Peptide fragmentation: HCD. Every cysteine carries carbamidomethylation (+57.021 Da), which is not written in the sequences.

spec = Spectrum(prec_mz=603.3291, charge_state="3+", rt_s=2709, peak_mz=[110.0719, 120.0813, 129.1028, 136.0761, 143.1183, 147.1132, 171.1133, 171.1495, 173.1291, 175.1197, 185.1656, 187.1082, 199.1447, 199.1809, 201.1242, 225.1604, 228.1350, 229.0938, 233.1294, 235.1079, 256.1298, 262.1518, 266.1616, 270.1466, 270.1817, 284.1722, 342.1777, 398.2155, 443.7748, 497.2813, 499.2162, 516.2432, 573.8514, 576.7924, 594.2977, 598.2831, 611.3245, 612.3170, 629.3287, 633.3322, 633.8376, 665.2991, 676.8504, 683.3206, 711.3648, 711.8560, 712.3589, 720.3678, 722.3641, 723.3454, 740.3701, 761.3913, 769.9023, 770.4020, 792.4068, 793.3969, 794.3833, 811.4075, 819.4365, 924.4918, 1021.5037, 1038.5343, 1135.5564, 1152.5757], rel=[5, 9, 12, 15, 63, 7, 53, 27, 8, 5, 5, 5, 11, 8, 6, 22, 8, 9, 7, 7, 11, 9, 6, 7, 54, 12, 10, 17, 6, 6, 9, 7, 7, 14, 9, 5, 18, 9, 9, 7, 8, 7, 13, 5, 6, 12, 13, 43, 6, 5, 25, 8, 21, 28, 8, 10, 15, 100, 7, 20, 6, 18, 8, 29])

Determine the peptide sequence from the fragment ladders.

The neutral mass calculated from the precursor m/z 603.3291 and charge 3+ is 1806.965 Da.

y ions in order from the C-terminus, measured from water plus a proton (19.018):
y1 147.1132: +128.0954 = K
y2 284.1722: +137.0590 = H
y3 398.2155: +114.0433 = N
y4 497.2813: +99.0658 = V
y5 611.3245: +114.0432 = N
y6 740.3701: +129.0456 = E
y7 811.4075: +71.0374 = A
y8 924.4918: +113.0843 = L/I
y9 1038.5343: +114.0425 = N
y10 1152.5757: +114.0414 = N
From the final y ion to the full peptide (MH+): 655.40 = a gap that this step does not resolve

b series, read from the N-terminus, beginning at a proton (1.007):
b2 171.1133: +170.1060 = possibly A + V, or G + L/I
b3 270.1817: +99.0684 = V

Given the precursor mass, the b ion at 270.1817 and the y ion at 1152.5757 break bonds that are 386.22 apart: a gap that this step does not resolve

The steps fix [170.1060 Da]V[386.22 Da]NNLAENVNHK, where a mass stands for residues that they leave open. Each L may be isoleucine.

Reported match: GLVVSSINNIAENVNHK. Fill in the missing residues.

170.1060: GL, 170.106 by calculation
386.22: VSSI, 386.217 by calculation
Whole peptide: calculated 1806.959 Da, measured 1806.965.

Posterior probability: 99%
Peak assignments: y7 (811.4075), a2 (143.1183), b3 (270.1817), b2 (171.1133), y13++ (720.3678), y10 (1152.5757), y14++ 13C (770.4020), VV-CO internal (171.1495), y6 (740.3701), y14++ (769.9023), y8 (924.4918), y5 (611.3245), y9 (1038.5343), y3 (398.2155), y7-NH3 (794.3833), y10++ (576.7924), y13-NH3++ 13C (712.3589), y12++ (676.8504), y13-NH3++ (711.8560), y2 (284.1722), y1-H2O (129.1028), VV internal (199.1447), y7-H2O (793.3969), INN internal (342.1777), NN internal (229.0938), y5-NH3 (594.2977), y10-NH3 (1135.5564), y11++ 13C (633.8376), SI-CO internal (173.1291), y14-NH3++ (761.3913), IN internal (228.1350), y15++ (819.4365), y1 (147.1132), y11++ (633.3322), y4 (497.2813), y9-NH3 (1021.5037), y2-H2O (266.1616), y13-H2O++ (711.3648), y6-H2O (722.3641), SI internal (201.1242), H immonium (110.0719), y6-NH3 (723.3454), VS internal (187.1082)